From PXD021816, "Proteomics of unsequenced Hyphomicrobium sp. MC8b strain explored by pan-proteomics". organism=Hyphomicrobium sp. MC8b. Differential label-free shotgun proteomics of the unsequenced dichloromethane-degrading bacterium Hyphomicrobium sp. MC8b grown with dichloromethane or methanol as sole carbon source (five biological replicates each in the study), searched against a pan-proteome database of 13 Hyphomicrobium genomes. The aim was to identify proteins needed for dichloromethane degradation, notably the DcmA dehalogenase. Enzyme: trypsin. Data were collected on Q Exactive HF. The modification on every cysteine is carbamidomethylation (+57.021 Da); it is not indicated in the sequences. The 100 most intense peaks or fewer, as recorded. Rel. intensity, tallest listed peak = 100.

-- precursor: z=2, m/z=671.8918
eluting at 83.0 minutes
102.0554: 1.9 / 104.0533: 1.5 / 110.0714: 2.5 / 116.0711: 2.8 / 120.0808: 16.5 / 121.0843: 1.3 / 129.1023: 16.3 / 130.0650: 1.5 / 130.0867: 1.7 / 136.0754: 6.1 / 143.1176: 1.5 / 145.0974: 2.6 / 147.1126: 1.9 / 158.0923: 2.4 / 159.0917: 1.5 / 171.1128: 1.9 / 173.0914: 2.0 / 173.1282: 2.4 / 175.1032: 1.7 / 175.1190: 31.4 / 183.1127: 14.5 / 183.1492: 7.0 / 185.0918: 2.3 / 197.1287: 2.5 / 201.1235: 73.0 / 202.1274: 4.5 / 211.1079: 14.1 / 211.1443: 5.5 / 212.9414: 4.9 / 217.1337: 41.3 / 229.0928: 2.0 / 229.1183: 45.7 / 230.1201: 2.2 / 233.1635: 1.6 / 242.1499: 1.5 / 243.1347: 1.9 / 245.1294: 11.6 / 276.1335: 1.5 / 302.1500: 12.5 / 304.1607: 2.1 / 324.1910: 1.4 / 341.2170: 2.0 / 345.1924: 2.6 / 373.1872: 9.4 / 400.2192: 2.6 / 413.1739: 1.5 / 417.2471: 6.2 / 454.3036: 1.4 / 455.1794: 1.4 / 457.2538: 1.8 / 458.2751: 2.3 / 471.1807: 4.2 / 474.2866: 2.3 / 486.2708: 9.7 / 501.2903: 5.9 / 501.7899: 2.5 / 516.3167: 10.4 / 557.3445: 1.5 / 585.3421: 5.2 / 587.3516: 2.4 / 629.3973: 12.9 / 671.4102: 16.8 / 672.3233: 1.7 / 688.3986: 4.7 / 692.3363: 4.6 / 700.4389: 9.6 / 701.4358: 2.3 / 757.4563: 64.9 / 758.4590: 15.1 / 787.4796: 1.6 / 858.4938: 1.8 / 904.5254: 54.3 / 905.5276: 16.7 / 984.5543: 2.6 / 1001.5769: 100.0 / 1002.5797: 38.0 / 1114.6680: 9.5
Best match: EVLPFGALVLER (99%)
PTMs: none; Precursor error: +2.5 ppm; Matched intensity: 84%; Bond coverage: 10 of 11; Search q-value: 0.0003; Residues the ladder does not order: E1-V2
Marked peaks:
102.0554 → a1
120.0808 → F immonium
121.0843 → F immonium M+1
158.0923 → y1-NH3
175.1190 → y1
183.1492 → int. LP-CO
201.1235 → a2
202.1274 → a2 M+1
211.1079 → b2-H2O
211.1443 → int. LP
217.1337 → int. PF-CO
229.1183 → b2
230.1201 → b2 M+1
242.1499 → int. GAL
243.1347 → int. LE
245.1294 → int. PF
276.1335 → int. FGA
302.1500 → int. PFG
304.1607 → y2
324.1910 → b3-H2O
341.2170 → int. GALV
373.1872 → int. PFGA
400.2192 → y3-NH3
417.2471 → y3
486.2708 → int. PFGAL
501.2903 → y9 2+
501.7899 → y9 2+ M+1
516.3167 → y4
585.3421 → int. PFGALV
629.3973 → y5
700.4389 → y6
701.4358 → y6 M+1
757.4563 → y7
758.4590 → y7 M+1
904.5254 → y8
905.5276 → y8 M+1
984.5543 → y9-NH3
1001.5769 → y9
1002.5797 → y9 M+1
1114.6680 → y10